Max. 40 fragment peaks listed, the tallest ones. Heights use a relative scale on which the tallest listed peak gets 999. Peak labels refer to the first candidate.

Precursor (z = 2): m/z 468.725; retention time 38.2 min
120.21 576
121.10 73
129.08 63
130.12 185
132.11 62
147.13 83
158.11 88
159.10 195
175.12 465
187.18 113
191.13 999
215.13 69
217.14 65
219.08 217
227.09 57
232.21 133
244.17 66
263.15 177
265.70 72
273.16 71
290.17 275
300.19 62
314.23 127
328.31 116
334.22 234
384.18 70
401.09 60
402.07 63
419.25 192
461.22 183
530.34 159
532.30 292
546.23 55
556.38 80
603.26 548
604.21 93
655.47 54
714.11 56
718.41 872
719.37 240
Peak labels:
175.12	y1 +R
290.17	y2 +D
419.25	y3 +E
532.30	y4 +L
603.26	y5 +A
718.41	y6 +D
219.08	b2 +AF
334.22	b3 +D
158.11	y1-NH3
273.16	y2-NH3
191.13	a2
120.21	immonium F
604.21	y5 iso1
719.37	y6 iso1
Assignment: AFDALEDR
Match confidence: 99%
Mods: none
Chemical formula: C40H61N11O15
Monoisotopic mass: 935.4349 Da
Backbone bonds with an ion: 6 of 7
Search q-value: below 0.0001
Observed mass: 935.435 Da

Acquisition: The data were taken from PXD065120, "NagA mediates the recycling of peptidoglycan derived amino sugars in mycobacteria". organism=Mycolicibacterium smegmatis. Experimental condition: material: whole cells; medium: Middlebrook 7H9; time: mid-exponential phase (OD600 0.8); genotype: wild type. The digestion used trypsin. For these measurements the instrument was Orbitrap Fusion. MS2 resolution: low (0.5 m/z tolerance).